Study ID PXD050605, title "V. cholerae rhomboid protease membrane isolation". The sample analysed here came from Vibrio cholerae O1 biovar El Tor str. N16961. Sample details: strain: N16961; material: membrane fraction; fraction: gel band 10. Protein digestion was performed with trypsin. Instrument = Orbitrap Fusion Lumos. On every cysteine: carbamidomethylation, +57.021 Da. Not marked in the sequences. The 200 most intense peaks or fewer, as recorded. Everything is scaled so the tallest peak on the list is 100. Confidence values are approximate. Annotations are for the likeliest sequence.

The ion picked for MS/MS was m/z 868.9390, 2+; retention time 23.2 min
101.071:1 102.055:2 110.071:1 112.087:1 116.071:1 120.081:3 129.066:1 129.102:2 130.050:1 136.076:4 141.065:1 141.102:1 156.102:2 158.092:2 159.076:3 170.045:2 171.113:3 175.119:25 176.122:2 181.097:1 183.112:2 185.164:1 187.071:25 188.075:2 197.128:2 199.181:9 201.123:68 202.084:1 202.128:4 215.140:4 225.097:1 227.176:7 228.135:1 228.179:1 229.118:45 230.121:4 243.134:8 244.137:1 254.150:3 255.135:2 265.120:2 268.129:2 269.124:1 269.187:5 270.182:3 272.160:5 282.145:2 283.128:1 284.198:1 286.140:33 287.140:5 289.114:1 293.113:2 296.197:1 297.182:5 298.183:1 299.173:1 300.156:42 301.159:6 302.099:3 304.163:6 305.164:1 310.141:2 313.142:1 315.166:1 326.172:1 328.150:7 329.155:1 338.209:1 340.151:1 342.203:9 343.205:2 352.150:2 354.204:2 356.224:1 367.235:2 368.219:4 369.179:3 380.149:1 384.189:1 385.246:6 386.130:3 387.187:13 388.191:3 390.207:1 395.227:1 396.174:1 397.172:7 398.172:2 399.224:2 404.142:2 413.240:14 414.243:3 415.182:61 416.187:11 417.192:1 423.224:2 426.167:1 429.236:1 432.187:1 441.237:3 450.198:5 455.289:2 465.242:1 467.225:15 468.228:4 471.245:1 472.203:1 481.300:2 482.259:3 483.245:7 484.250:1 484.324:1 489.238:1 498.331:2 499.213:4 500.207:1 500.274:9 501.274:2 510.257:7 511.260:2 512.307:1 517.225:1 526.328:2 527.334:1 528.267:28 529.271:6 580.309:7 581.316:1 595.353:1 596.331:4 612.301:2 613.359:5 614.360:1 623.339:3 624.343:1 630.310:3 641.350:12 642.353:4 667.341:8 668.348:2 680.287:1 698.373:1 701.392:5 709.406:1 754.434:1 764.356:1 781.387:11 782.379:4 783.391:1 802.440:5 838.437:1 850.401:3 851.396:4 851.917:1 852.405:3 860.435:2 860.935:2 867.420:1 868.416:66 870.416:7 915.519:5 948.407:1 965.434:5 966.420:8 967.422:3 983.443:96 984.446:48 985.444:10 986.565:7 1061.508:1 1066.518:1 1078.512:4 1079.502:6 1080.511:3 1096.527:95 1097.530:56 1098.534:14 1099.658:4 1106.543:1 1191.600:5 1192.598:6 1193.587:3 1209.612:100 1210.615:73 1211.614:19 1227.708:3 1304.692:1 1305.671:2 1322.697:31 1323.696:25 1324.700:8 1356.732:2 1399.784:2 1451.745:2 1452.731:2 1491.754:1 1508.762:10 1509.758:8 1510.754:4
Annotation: 175.119 is y(1); 304.163 is y(2); 467.225 is y(3); 580.309 is y(4); 667.341 is y(5); 781.387 is y(6); 983.443 is y(8); 1096.527 is y(9); 1209.612 is y(10); 1322.697 is y(11); 1451.745 is y(12); 1508.762 is y(13); 229.118 is b(2); 286.140 is b(3); 415.182 is b(4); 528.267 is b(5); 641.350 is b(6); 754.434 is b(7); 158.092 is y(1)-NH3; 450.198 is y(3)-NH3; 764.356 is y(6)-NH3; 850.401 is y(7)-H2O; 851.396 is y(7)-NH3; 965.434 is y(8)-H2O; 966.420 is y(8)-NH3; 1078.512 is y(9)-H2O; 1079.502 is y(9)-NH3; 1191.600 is y(10)-H2O; 1304.692 is y(11)-H2O; 1305.671 is y(11)-NH3; 268.129 is b(3)-H2O; 397.172 is b(4)-H2O; 510.257 is b(5)-H2O; 623.339 is b(6)-H2O; 201.123 is a(2); 387.187 is a(4); 500.274 is a(5); 613.359 is a(6); 159.076 is internal GE-CO; 171.113 is internal IG; 187.071 is internal GE; 199.181 is internal IL-CO; 202.084 is internal SN; 215.140 is internal EI-CO; 227.176 is internal IL; 243.134 is internal EI; 265.120 is internal YE-CO; 282.145 is internal IGE-H2O; 289.114 is internal SNS; 293.113 is internal YE; 300.156 is internal IGE; 315.166 is internal NSI; 342.203 is internal LID; 404.142 is internal DSNS; 413.240 is internal IGEI; 429.236 is internal LIDS; 455.289 is internal ILID; 102.055 is immonium E; 112.087 is immonium R-NH3; 136.076 is immonium Y; 176.122 is y(1) M+1; 188.075 is internal GE M+1; 202.128 is a(2) M+1; 228.179 is internal IL M+1; 230.121 is b(2) M+1; 244.137 is internal EI M+1; 287.140 is b(3) M+1; 301.159 is internal IGE M+1; 305.164 is y(2) M+1; 343.205 is internal LID M+1; 388.191 is a(4) M+1; 398.172 is b(4)-H2O M+1; 414.243 is internal IGEI M+1; 416.187 is b(4) M+1; 417.192 is b(4) M+2; 468.228 is y(3) M+1; 501.274 is a(5) M+1; 511.260 is b(5)-H2O M+1; 529.271 is b(5) M+1; 581.316 is y(4) M+1; 614.360 is a(6) M+1; 624.343 is b(6)-H2O M+1; 642.353 is b(6) M+1; 668.348 is y(5) M+1; 852.405 is y(7)-NH3 M+1; 967.422 is y(8)-NH3 M+1; 984.446 is y(8) M+1; 985.444 is y(8) M+2; 1080.511 is y(9)-NH3 M+1; 1097.530 is y(9) M+1; 1098.534 is y(9) M+2; 1192.598 is y(10)-H2O M+1; 1210.615 is y(10) M+1; 1211.614 is y(10) M+2; 1323.696 is y(11) M+1; 1324.700 is y(11) M+2; 1509.758 is y(13) M+1; 1510.754 is y(13) M+2
Candidate sequences:
1) DIGEILIDSNSIYER	99%
Modifications: none
Monoisotopic mass: 1735.8628 Da
Precursor error: +0.3 ppm
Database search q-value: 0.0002
Taxon: Vibrio cholerae
Observed mass: 1735.863 Da
Stretches of unproven order: D1-I2, D8-S9